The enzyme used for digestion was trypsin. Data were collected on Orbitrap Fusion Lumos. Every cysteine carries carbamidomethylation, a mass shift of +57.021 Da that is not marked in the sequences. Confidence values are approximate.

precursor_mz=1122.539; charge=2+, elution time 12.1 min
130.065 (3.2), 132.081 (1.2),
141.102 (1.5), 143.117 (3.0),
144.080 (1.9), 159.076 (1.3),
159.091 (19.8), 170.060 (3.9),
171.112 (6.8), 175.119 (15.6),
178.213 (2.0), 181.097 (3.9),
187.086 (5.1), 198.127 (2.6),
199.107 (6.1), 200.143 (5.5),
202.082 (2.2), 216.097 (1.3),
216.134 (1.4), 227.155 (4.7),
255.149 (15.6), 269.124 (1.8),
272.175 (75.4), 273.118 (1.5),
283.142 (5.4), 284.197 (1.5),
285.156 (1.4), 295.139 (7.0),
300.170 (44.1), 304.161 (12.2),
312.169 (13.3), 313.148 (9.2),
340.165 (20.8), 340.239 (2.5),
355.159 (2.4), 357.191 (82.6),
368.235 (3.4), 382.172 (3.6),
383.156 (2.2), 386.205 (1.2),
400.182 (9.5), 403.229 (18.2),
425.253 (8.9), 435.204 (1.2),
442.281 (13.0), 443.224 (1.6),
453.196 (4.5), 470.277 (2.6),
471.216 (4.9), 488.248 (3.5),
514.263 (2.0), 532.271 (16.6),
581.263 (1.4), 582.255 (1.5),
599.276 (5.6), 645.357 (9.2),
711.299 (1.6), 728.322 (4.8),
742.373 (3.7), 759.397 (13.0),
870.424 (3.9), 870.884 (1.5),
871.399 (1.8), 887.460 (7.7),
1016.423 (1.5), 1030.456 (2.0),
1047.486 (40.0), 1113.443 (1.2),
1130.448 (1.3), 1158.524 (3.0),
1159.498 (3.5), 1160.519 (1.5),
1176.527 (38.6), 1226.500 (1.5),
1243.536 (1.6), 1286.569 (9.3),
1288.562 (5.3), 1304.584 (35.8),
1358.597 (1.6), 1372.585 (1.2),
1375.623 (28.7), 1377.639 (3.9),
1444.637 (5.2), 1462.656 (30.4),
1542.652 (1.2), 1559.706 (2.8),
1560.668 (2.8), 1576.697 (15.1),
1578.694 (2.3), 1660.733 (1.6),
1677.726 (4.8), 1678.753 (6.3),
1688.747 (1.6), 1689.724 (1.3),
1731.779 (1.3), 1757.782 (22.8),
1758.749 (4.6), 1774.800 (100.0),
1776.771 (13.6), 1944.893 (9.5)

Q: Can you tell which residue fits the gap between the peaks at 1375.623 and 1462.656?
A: A residue mass of 87.032, that of serine (S), matches the observed gap of 87.033.

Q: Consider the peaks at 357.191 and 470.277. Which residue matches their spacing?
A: Gap 113.086: leucine or isoleucine (L/I), residue mass 113.084.

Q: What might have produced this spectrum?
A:
#1 WIGLPTNSAQECQNLEVER	firm

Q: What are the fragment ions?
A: 143.117 [IG-CO internal]; 159.076 [SA internal]; 159.091 [W immonium]; 171.112 [IG internal]; 175.119 [y1]; 181.097 [PT-H2O internal]; 199.107 [PT internal]; 202.082 [NS internal]; 216.097 [TN internal]; 272.175 [a2]; 273.118 [NSA internal]; 284.197 [IGL internal]; 295.139 [PTN-H2O internal]; 300.170 [b2]; 304.161 [y2]; 313.148 [PTN internal]; 357.191 [b3]; 386.205 [y3-NH3]; 400.182 [PTNS internal]; 403.229 [y3]; 442.281 [a4]; 470.277 [b4]; 471.216 [PTNSA internal]; 514.263 [y4-H2O]; 532.271 [y4]; 599.276 [PTNSAQ internal]; 645.357 [y5]; 742.373 [y6-NH3]; 759.397 [y6]; 870.424 [y7-NH3]; 887.460 [y7]; 1030.456 [y8-NH3]; 1047.486 [y8]; 1158.524 [y9-H2O]; 1159.498 [y9-NH3]; 1176.527 [y9]; 1286.569 [y10-H2O]; 1304.584 [y10]; 1358.597 [y11-NH3]; 1375.623 [y11]; 1444.637 [y12-H2O]; 1462.656 [y12]; 1576.697 [y13]; 1660.733 [y14-NH3]; 1757.782 [y15-NH3]; 1774.800 [y15]; 1944.893 [y17]